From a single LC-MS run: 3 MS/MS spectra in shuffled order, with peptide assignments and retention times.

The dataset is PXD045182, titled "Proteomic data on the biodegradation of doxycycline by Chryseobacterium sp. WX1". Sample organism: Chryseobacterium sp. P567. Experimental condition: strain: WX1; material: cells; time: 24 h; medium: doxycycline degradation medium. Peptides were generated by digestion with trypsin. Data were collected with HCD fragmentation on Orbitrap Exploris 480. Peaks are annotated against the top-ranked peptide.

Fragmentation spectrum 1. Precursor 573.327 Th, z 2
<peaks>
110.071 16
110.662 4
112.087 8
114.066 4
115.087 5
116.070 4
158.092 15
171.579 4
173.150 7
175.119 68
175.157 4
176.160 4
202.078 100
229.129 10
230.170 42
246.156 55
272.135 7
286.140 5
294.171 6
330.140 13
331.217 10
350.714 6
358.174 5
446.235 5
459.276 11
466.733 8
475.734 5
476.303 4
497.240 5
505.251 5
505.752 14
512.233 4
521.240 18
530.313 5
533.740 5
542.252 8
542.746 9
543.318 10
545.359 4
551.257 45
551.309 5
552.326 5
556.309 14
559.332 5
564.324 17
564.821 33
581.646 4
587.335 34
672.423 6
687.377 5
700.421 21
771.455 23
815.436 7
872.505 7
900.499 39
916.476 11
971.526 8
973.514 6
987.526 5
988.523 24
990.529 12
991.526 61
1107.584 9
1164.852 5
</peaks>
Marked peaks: 175.119 (y1) | 246.156 (y2) | 230.170 (tag ion) | 900.499 (b6) | 587.335 (b3) | 771.455 (b5) | 700.421 (b4) | 564.324 (p-H2O²⁺) | 158.092 (y1-NH3) | 459.276 (b2) | 331.217 (b1) | 229.129 (y2-NH3) | 112.087 (imm(R-NH3)) | 971.526 (b7) | 872.505 (a6) | 815.436 (y7) | 672.423 (a4) | 687.377 (y6) | 358.174 (y3-NH3) | 446.235 (y4)
Candidates:
1. (+229.16)-TQQIAEAR (99%)
tR = 13.5 min

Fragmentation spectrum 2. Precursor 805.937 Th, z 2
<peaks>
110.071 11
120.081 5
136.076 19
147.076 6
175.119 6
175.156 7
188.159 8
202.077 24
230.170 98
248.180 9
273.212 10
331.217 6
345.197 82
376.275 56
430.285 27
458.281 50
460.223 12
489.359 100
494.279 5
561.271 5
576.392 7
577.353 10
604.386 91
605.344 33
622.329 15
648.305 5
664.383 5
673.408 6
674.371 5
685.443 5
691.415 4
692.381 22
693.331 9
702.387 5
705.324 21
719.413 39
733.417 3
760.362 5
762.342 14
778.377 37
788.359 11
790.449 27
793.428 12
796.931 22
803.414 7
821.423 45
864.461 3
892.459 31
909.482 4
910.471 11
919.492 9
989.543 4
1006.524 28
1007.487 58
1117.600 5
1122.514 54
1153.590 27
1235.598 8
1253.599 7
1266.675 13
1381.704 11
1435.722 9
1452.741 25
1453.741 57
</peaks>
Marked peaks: 489.359 (y2) | 230.170 (tag ion) | 604.386 (y3) | 345.197 (b1) | 1007.487 (b7) | 376.275 (y1) | 1122.514 (b8) | 458.281 (b2) | 821.423 (b5) | 719.413 (y4) | 605.344 (b3) | 892.459 (b6) | 1006.524 (y7) | 1153.590 (y8) | 790.449 (y5) | 430.285 (a2) | 796.931 (p-H2O²⁺) | 692.381 (b4) | 1266.675 (y9) | 793.428 (a5) | 577.353 (a3) | 919.492 (y6) | 1235.598 (b9) | 803.414 (b5-H2O) | 120.081 (imm(F)) | 702.387 (y4-NH3) | 664.383 (a4) | 674.371 (b4-H2O) | 864.461 (a6)
Candidates:
1. (+229.16)-DIFSEAN(+0.98)DLK(+229.16) (99%)
tR = 33.5 min

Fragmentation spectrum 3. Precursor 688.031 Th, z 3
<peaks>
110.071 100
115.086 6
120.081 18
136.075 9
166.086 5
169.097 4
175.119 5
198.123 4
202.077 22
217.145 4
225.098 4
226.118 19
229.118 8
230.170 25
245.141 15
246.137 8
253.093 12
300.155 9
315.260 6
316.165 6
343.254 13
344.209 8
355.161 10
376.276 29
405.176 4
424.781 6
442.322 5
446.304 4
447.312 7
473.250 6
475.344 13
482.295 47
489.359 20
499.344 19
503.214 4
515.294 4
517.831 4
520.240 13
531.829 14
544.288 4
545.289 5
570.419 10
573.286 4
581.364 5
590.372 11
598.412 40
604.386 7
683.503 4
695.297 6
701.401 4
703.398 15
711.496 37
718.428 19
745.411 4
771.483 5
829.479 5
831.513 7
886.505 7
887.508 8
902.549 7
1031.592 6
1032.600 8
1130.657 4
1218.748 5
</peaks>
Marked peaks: 110.071 (imm(H)) | 482.295 (b7²⁺) | 598.412 (b4) | 711.496 (b5) | 230.170 (tag ion) | 226.118 (internal PQ) | 499.344 (b3) | 120.081 (imm(F)) | 703.398 (b11²⁺) | 531.829 (b8²⁺) | 520.240 (y4) | 343.254 (b1) | 253.093 (internal HD) | 355.161 (internal PQE) | 570.419 (a4) | 229.118 (internal VE) | 424.781 (b6²⁺) | 315.260 (a1) | 581.364 (b9²⁺) | 442.322 (b2) | 166.086 (y1) | 503.214 (y4-NH3) | 198.123 (internal PQ-CO) | 683.503 (a5) | 225.098 (internal HD-CO) | 405.176 (y3-H2O)
Candidates:
1. (+229.16)-IVGVLHDVVEDHPQEF (99%)
tR = 39.5 min